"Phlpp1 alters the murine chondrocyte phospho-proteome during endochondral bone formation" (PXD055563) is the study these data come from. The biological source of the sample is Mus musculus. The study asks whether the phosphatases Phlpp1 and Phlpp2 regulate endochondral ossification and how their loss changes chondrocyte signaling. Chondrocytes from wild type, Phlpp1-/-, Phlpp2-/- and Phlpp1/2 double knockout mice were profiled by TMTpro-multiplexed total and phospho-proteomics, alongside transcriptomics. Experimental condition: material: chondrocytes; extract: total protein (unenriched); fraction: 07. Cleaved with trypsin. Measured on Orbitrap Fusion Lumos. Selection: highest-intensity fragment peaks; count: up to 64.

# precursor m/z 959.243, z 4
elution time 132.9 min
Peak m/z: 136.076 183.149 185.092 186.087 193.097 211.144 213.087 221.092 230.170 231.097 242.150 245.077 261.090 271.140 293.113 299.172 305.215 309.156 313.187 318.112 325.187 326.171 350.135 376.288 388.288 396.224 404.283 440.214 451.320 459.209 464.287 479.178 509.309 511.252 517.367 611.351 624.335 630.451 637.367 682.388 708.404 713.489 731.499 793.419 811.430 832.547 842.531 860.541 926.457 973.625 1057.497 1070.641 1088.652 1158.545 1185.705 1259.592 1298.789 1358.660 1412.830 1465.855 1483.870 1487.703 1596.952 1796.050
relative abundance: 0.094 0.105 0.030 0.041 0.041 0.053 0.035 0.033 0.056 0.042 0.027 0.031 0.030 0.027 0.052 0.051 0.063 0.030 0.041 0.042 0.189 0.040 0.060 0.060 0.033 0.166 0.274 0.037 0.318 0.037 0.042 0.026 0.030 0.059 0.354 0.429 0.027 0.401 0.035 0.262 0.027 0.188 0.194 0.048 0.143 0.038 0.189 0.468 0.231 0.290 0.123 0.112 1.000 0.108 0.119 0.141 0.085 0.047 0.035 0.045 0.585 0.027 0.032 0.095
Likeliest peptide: (tmtpro)-VIITEIDPINALQAAMEGYEVTTMDEAC(cam)K(tmtpro) (near certain, 99%)
Modified residues: a TMTpro tag on the N-terminus, carbamidomethylation on C28 and a TMTpro tag on K29; Formula: C154[13C]14H275N35[15N]4O55S3; Calculated monoisotopic mass: 3832.9434 Da; Backbone bonds with an ion: 23 of 28; Measured neutral mass: 3832.943 Da; Residues the ladder does not order: Q13-A14, A15-Y19
Ions assigned:
136.076	imm. Y
183.149	internal PI-CO
185.092	internal DP-CO
186.087	internal NA
193.097	internal GY-CO
211.144	internal PI
213.087	internal DP
221.092	internal GY
231.097	internal TE
242.150	internal LQ
245.077	internal DE
261.090	internal ME
271.140	internal QAA
293.113	internal YE
299.172	internal INA
305.215	tag ion
313.187	internal ALQ
318.112	internal MEG
325.187	internal PIN
326.171	internal IDP
350.135	internal EGY
376.288	a1
396.224	internal PINA
404.283	b1
440.214	internal DPIN
451.320	y1
459.209	internal TEID
479.178	internal EGYE
509.309	internal PINAL
517.367	b2
611.351	y2
630.451	b3
637.367	internal PINALQ
682.388	y3
713.489	b4-H2O
731.499	b4
793.419	y4-H2O
811.430	y4
832.547	a5
842.531	b5-H2O
860.541	b5
926.457	y5
973.625	b6
1057.497	y6
1070.641	b7-H2O
1088.652	b7
1158.545	y7
1185.705	b8
1259.592	y8
1298.789	b9
1358.660	y9
1412.830	b10
1465.855	b11-H2O
1483.870	b11
1487.703	y10
1596.952	b12
1796.050	b14